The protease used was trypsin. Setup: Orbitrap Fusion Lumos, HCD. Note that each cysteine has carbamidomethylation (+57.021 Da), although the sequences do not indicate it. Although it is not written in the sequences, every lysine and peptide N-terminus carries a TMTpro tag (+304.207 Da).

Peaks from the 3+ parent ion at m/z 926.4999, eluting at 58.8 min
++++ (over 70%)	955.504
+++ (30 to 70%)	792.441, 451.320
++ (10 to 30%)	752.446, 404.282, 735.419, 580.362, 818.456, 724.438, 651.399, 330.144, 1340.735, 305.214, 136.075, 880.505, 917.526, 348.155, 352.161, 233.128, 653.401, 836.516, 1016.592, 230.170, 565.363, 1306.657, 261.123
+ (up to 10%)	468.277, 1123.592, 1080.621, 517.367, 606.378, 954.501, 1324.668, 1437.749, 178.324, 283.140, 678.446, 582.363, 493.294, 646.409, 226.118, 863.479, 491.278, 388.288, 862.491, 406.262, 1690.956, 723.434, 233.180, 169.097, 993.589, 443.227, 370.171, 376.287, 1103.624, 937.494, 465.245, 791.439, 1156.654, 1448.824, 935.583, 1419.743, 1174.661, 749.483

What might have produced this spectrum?
TSLEGYPAGGSLPYSIQTAEK
Assignment confidence: confident

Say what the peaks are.
b6 at 955.504, b5 at 792.441, y1 at 451.320, y4 at 752.446, b4 at 735.419, y2 at 580.362, y3 at 651.399, int(PYS-H2O) at 330.144, y9 at 1340.735, tag ion at 305.214, imm. Y at 136.075, y5 at 880.505, int(PYS) at 348.155, int(YP-CO) at 233.128, b11-H2O at 1306.657, int(YP) at 261.123, b8 at 1123.592, y7 at 1080.621, b3 at 606.378, b11 at 1324.668, b12 at 1437.749, int(PAGG) at 283.140, b2 at 493.294, int(PAG) at 226.118, y5-H2O at 862.491, b1 at 406.262, int(PA) at 169.097, y6 at 993.589, int(PAGGS) at 370.171, b6-H2O at 937.494, b12-H2O at 1419.743